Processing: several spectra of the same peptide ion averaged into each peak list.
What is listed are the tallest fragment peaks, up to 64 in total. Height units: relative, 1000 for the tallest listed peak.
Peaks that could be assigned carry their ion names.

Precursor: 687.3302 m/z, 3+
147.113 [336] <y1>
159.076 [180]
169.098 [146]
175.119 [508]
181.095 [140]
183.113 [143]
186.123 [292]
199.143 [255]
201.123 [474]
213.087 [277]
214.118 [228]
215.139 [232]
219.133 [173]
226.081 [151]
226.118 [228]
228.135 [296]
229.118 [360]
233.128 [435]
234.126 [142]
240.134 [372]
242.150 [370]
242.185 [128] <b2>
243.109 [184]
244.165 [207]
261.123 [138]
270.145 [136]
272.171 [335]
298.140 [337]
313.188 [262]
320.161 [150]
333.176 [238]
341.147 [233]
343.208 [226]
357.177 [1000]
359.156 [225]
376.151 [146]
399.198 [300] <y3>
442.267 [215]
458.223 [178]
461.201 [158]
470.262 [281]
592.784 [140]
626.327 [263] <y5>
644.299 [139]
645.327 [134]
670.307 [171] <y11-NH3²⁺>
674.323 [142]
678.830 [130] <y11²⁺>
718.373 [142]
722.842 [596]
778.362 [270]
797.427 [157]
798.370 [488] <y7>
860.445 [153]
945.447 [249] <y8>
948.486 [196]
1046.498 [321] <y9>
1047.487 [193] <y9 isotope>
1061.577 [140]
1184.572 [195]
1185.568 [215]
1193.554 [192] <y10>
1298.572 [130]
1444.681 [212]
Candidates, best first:
  IKYSPDYFTFGDVQHDK (prob. 99%)
PTMs: none; Formula: C96H134N22O29; Monoisotopic mass: 2058.9687 Da; Bond coverage: 9 of 16; Order not fixed by the main ion series: I1-K2, Y3-D6, G11-D12, V13-Q14, H15-D16

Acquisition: The material is from Escherichia coli. Fragmentation used: HCD.